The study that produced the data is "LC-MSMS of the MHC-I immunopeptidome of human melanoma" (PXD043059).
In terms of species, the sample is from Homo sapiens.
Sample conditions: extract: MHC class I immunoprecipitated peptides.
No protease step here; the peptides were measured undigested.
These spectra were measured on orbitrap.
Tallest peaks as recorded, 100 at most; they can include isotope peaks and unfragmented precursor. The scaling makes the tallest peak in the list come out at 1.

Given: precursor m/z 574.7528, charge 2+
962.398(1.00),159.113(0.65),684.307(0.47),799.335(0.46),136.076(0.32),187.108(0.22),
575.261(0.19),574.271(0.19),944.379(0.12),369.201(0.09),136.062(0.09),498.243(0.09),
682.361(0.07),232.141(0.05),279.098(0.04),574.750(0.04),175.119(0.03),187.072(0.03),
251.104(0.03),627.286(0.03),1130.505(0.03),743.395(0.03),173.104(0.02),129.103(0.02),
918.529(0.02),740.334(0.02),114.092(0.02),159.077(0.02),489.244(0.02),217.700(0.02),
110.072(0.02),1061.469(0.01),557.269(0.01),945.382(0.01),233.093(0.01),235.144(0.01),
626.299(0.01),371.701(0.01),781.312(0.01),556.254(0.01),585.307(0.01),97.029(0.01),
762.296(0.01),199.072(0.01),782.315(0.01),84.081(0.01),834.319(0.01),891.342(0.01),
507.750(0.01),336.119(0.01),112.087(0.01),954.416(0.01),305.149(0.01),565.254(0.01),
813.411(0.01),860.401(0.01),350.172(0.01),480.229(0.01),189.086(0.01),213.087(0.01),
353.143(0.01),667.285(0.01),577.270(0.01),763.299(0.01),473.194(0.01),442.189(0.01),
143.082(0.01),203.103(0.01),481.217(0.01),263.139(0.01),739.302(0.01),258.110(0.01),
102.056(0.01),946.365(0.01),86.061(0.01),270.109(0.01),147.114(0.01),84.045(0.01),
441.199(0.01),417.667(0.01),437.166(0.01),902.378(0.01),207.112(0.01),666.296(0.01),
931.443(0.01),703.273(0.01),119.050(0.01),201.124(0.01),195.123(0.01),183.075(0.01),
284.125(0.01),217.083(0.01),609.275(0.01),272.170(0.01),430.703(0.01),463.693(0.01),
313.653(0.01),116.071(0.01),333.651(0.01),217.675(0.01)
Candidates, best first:
1. SVYDGEEHGR - near certain
Mods: none | Chemical formula: C47H69N15O19 | Precursor error: +1.4 ppm | Explained intensity: 76% | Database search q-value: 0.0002 | Source protein: Exocyst complex component 6B (EXOC6B, Q9Y2D4) | Location: 39-48 | Taxon: Homo sapiens
Peak annotations:
84.045 → immonium E-H2O
102.056 → immonium E
110.072 → immonium H
112.087 → immonium R-NH3
136.076 → immonium Y
159.077 → GE-CO internal
159.113 → a2
175.119 → y1
187.072 → GE internal
187.108 → b2
232.141 → y2
235.144 → VY-CO internal
251.104 → YD-CO internal
263.139 → VY internal
279.098 → YD internal
333.651 → y6-H2O^2
336.119 → YDG internal
350.172 → b3
369.201 → y3
473.194 → y8-NH3^2
480.229 → y4-H2O
481.217 → y4-NH3
498.243 → y4
574.750 → precursor^2
609.275 → y5-H2O
627.286 → y5
666.296 → y6-H2O
667.285 → y6-NH3
684.307 → y6
762.296 → b7-H2O
763.299 → b7-H2O M+1
799.335 → y7
962.398 → y8
1061.469 → y9